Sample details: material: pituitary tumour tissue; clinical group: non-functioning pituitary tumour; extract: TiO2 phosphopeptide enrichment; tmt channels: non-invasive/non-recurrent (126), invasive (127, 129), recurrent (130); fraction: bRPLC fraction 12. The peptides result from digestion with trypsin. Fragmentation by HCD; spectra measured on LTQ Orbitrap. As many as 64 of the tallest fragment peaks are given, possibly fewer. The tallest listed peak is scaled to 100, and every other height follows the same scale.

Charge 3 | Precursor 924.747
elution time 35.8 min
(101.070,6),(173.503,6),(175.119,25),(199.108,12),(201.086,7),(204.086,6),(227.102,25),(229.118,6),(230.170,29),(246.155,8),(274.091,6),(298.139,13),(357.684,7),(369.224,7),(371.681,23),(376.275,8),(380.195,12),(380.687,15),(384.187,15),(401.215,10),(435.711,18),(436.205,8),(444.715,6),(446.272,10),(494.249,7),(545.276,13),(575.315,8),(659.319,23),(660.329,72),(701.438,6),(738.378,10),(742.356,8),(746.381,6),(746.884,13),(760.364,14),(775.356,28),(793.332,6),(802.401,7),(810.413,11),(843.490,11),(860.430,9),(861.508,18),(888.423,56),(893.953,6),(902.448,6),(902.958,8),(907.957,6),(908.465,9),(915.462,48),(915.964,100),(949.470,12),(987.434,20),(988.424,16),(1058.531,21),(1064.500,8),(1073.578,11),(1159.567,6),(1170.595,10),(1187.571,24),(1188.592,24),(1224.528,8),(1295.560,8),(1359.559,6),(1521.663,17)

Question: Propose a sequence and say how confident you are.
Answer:
1. [+229.1629]-EGENTQVAEPEAC[+57.0215]DQM[+15.9949]YESLAR | near certain, 99%

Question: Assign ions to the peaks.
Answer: Q immonium at 101.070, y1 at 175.119, whole tag at 230.170, y2 at 246.155, int AEP at 298.139, y4 at 446.272, b3 at 545.276, y5 at 575.315, b4 at 659.319, y6 at 738.378, b5-H2O at 742.356, b5 at 760.364, y13++ at 793.332, a6 at 860.430, b6 at 888.423, y8-CH4SO at 949.470, b8 at 1058.531, y9-CH4SO at 1064.500, b9 at 1187.571, y10-CH4SO at 1224.528, y11-CH4SO at 1295.560, y11 at 1359.559, y13-CH4SO at 1521.663

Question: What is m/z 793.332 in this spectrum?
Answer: Peak m/z 793.332 -> y13++: the last 13 residues (PEACDQMYESLAR), charge 2+.